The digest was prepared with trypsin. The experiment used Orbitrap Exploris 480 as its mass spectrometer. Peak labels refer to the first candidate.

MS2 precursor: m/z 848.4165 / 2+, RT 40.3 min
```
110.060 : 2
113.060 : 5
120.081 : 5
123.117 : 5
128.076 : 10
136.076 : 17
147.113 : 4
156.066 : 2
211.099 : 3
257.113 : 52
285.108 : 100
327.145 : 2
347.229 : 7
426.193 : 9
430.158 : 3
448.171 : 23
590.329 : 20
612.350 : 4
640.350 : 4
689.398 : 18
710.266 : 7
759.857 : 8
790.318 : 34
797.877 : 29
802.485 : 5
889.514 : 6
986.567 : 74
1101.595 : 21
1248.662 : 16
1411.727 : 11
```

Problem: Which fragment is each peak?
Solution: y(1) 147.11, y(3) 347.23, y(5) 590.33, y(6) 689.40, y(7) 802.49, y(8) 889.51, y(9) 986.57, y(10) 1101.60, y(11) 1248.66, y(12) 1411.73, b(1) 156.07, b(2) 285.11, b(3) 448.17, b(5) 710.27, b(3)-H2O 430.16, a(2) 257.11, int PSIVGW 640.35, F immonium 120.08, Y immonium 136.08

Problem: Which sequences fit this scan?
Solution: (+26.02)-EEYFDPSIVGWTVK 90%

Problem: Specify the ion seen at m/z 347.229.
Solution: At m/z 347.229 the ion is y(3), which denotes the last 3 residues (TVK), charge 1+.

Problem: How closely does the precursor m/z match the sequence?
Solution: Computed m/z 848.4169, giving -0.4 ppm error.

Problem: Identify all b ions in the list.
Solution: b1, b2, b3 and b5.

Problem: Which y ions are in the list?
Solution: y1, y3, y5, y6, y7, y8, y9, y10, y11 and y12.